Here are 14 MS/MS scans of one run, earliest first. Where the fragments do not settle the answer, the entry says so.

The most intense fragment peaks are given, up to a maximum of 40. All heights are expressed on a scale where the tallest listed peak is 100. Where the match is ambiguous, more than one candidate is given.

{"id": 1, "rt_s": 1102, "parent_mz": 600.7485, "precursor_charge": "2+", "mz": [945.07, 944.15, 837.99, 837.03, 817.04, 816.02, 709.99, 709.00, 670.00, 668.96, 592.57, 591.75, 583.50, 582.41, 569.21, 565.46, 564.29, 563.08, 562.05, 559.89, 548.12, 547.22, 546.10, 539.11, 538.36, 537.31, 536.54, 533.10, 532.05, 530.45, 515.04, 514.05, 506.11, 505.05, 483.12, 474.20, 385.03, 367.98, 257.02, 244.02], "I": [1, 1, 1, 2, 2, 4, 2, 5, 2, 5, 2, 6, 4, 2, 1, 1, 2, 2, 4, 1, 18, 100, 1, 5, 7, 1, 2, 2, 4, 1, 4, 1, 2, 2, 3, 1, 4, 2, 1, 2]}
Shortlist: unknown

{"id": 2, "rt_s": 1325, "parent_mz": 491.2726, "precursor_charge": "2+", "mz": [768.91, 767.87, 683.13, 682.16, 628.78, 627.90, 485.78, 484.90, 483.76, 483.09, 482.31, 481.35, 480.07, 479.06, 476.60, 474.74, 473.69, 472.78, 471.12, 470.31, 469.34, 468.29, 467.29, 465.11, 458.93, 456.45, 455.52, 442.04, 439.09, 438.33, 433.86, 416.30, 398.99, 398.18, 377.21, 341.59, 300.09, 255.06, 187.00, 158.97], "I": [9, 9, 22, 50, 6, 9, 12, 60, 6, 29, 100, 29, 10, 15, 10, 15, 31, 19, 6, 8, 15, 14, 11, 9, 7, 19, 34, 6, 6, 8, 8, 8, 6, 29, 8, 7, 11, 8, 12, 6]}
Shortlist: no reliable match

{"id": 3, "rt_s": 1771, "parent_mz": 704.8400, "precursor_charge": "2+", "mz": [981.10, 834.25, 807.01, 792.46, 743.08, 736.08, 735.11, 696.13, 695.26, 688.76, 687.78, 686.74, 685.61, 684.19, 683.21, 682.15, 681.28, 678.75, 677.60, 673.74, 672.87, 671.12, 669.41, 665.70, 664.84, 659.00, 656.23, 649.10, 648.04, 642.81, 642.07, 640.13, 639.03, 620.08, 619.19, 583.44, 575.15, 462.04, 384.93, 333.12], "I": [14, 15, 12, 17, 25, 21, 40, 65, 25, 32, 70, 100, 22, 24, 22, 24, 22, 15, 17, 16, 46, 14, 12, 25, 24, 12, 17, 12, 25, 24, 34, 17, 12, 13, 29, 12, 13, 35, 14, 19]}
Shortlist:
1) LGEQM[+15.9949]VSSVEGTR (moderate, 75%)
2) other (very low, 25%)
Assigned peaks: 333.12 [y(3)]; 462.04 [y(4)]; 575.15 [b(5)]; 648.04 [y(6) or y(12)(2+)]; 656.23 [b(6)-H2O]; 696.13 [p-H2O(2+)]; 735.11 [y(7)]; 736.08 [y(7) iso1]; 743.08 [b(7)-H2O]; 834.25 [y(8)]; 981.10 [y(9)]

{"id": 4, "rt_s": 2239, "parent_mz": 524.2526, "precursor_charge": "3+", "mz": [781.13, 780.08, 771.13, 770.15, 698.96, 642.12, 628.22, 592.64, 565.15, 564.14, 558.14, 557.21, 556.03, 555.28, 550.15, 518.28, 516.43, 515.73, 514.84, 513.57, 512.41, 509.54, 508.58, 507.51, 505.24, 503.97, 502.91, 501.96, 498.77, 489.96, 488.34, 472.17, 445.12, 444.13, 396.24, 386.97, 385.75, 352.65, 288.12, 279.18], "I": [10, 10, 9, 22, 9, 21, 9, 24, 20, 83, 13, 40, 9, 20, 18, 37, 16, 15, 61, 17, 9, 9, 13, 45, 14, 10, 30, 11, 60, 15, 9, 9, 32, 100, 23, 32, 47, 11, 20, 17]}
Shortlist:
1) KDEEYDSM[+15.9949]LGVIR (high, 95%)
Modifications: oxidation on M8; Elemental formula: C66H107N17O25S; Calculated monoisotopic mass: 1569.7345 Da; Share of listed intensity explained: 59%; Cleavages seen: 8 of 12
Assigned peaks: 279.18 [y(5)(2+)]; 288.12 [y(2)]; 352.65 [y(6)(2+)]; 396.24 [y(7)(2+)]; 444.13 [y(4)]; 445.12 [y(4) iso1]; 498.77 [b(8)-H2O(2+)]; 501.96 [b(4)]; 507.51 [b(8)(2+)]; 518.28 [p-H2O(3+)]; 555.28 [b(9)-H2O(2+)]; 557.21 [y(5)]; 558.14 [y(5) iso1]; 564.14 [b(9)(2+)]; 592.64 [b(10)(2+)]; 642.12 [b(11)(2+)]; 698.96 [b(12)(2+)]; 780.08 [b(6)]

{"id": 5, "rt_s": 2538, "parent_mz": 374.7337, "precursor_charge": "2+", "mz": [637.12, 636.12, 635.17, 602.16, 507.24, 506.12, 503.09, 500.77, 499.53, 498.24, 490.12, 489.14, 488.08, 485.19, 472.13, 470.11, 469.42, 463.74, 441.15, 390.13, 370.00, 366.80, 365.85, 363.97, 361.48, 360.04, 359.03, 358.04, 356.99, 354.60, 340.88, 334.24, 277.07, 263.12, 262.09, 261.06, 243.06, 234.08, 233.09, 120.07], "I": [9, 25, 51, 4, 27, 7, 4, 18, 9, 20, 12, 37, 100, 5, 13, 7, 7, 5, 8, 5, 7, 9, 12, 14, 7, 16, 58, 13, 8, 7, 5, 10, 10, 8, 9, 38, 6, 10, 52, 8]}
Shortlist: unknown

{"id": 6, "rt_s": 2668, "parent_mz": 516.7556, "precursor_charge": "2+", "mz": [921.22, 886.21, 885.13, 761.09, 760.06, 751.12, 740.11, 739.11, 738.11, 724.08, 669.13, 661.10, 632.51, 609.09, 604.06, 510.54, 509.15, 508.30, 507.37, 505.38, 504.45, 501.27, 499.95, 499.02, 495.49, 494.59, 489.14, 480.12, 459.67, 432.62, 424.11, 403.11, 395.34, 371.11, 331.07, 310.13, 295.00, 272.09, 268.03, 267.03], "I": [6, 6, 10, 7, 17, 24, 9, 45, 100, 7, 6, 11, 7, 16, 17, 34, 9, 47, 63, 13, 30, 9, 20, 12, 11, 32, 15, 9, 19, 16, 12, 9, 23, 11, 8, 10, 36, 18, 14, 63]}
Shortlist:
1) FFEEGIYK (high, 90%)
Modifications: none; Elemental formula: C51H69N9O14; Calculated monoisotopic mass: 1031.4964 Da; Share of listed intensity explained: 44%; Cleavages seen: 5 of 7
Assigned peaks: 267.03 [a(2)]; 295.00 [b(2)]; 310.13 [y(2)]; 424.11 [b(3)]; 480.12 [y(4)]; 507.37 [p-H2O(2+)]; 609.09 [y(5)]; 738.11 [y(6)]; 739.11 [y(6) iso1]; 885.13 [y(7)]

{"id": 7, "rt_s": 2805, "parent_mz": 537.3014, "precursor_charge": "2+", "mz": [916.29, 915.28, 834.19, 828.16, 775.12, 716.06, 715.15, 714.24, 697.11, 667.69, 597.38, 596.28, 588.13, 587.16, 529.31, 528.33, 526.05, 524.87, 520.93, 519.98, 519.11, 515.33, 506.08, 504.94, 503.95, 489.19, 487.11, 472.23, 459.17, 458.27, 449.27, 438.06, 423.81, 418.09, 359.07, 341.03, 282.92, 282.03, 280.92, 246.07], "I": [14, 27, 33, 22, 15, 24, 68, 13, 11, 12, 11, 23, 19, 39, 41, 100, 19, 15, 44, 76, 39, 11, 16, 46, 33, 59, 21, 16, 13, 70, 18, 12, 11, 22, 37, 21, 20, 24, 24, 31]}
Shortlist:
1) ASSEGLGLLAR (moderate, 80%)
2) other (very low, 20%)
Assigned peaks: 246.07 [y(2) or b(3)]; 341.03 [y(3)-H2O]; 359.07 [y(3)]; 458.27 [y(9)(2+)]; 472.23 [y(4)]; 528.33 [p-H2O(2+)]; 697.11 [b(8)-H2O]; 715.15 [b(8)]; 716.06 [b(8) iso1]; 828.16 [b(9) or y(8)]; 915.28 [y(9)]; 916.29 [y(9) iso1]

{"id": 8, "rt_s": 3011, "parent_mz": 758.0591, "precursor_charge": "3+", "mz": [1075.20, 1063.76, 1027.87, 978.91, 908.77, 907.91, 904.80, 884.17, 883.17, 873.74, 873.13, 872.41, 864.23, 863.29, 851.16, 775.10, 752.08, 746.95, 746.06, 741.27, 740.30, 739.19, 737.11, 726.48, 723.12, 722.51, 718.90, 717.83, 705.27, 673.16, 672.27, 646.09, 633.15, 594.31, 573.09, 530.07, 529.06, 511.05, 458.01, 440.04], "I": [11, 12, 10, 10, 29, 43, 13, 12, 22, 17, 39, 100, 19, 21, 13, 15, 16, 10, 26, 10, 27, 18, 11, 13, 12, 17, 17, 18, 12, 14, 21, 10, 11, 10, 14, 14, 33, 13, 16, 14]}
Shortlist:
1) ASAEVAPTTTPLQETETVEVAK (high, 90%)
Modifications: none; Elemental formula: C97H162N24O38; Calculated monoisotopic mass: 2271.1482 Da; Share of listed intensity explained: 43%; Cleavages seen: 8 of 21
Assigned peaks: 440.04 [b(5)-H2O]; 458.01 [b(5)]; 511.05 [b(6)-H2O]; 529.06 [b(6)]; 530.07 [b(6) iso1]; 646.09 [y(6)]; 672.27 [y(12)(2+)]; 723.12 [y(13)(2+)]; 752.08 [p-H2O(3+)]; 775.10 [y(7)]; 872.41 [y(16)(2+)]; 907.91 [y(17)(2+)]; 1027.87 [b(20)(2+)]; 1063.76 [b(21)(2+)]

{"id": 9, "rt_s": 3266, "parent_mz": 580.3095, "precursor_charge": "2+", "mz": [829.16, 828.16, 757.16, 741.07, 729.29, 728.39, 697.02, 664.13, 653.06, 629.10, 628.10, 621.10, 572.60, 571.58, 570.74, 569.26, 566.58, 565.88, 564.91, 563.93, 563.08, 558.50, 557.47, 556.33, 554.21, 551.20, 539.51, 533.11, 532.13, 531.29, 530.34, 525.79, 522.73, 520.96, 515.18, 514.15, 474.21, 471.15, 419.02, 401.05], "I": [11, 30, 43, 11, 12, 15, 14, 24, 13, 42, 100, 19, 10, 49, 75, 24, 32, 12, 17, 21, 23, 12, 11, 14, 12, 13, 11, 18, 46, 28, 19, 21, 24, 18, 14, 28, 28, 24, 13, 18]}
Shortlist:
1) FAISLPDGPSR (moderate, 75%)
2) other (very low, 25%)
Assigned peaks: 401.05 [b(4)-H2O]; 419.02 [b(4)]; 471.15 [y(9)(2+)]; 514.15 [b(5)-H2O or y(5)-NH3]; 532.13 [b(5)]; 533.11 [b(5) iso1]; 628.10 [y(6)]; 741.07 [y(7)]; 828.16 [y(8)]; 829.16 [y(8) iso1]

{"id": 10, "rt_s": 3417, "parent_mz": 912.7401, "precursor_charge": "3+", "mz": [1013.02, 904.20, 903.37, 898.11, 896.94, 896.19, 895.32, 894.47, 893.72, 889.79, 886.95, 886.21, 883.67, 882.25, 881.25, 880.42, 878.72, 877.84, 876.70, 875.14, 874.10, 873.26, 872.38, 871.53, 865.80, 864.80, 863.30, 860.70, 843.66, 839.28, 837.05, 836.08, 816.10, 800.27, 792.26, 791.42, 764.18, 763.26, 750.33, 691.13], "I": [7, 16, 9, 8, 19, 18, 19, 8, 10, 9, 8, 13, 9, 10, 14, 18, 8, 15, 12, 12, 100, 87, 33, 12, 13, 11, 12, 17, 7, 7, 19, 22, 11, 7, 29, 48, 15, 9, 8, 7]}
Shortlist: no reliable match

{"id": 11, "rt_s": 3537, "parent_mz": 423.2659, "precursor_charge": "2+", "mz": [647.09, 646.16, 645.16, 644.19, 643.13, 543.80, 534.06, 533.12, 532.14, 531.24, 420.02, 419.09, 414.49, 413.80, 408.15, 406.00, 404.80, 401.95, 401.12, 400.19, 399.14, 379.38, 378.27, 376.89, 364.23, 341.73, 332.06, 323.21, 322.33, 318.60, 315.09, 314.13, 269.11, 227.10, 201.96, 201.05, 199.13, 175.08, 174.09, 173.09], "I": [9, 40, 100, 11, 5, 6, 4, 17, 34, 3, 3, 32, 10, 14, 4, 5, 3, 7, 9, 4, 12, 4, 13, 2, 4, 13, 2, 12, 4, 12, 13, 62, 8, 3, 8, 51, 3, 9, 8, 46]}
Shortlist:
1) SLLIPFR (high, 90%)
Modifications: none; Elemental formula: C41H68N10O9; Calculated monoisotopic mass: 844.5171 Da; Share of listed intensity explained: 67%; Cleavages seen: 4 of 6
Assigned peaks: 173.09 [a(2)]; 175.08 [y(1)]; 201.05 [b(2)]; 314.13 [b(3)]; 323.21 [y(5)(2+)]; 401.12 [y(3)-H2O]; 414.49 [p-H2O(2+)]; 419.09 [y(3)]; 420.02 [y(3) iso1]; 532.14 [y(4)]; 645.16 [y(5)]; 646.16 [y(5) iso1]

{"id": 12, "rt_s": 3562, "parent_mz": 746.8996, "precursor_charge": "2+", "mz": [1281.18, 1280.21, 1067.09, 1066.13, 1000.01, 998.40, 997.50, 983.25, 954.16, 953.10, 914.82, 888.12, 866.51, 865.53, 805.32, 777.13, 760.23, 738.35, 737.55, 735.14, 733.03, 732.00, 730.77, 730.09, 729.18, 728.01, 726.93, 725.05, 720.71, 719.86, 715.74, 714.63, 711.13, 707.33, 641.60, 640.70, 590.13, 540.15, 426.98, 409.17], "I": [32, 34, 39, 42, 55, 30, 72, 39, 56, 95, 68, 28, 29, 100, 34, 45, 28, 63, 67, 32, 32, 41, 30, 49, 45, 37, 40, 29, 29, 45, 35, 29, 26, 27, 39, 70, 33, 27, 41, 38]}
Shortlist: not identified

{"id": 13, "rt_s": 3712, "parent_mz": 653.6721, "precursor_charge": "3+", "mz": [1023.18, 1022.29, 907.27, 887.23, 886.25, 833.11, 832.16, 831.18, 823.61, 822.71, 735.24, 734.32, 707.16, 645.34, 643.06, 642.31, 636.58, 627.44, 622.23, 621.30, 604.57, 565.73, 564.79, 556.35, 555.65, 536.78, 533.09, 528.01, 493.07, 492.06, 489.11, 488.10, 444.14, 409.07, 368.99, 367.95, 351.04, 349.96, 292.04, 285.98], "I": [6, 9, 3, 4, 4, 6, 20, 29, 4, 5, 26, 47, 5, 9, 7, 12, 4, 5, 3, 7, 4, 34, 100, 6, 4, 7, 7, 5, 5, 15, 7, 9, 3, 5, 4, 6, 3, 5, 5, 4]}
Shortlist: no peptide assigned

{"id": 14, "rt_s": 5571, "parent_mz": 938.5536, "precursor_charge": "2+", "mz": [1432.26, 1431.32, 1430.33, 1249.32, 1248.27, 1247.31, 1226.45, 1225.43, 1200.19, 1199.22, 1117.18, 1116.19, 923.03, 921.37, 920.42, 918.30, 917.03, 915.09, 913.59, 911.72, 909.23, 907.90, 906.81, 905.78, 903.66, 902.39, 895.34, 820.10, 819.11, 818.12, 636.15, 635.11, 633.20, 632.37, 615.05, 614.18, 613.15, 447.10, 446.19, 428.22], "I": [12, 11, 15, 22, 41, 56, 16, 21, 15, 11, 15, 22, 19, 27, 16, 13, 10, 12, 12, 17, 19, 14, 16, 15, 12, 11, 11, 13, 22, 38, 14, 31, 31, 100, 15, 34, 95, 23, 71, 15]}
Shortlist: unknown

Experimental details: The digest was prepared with trypsin. The spectra were recorded with CID fragmentation. Fragments were measured at unit resolution, so match them within 0.5 m/z.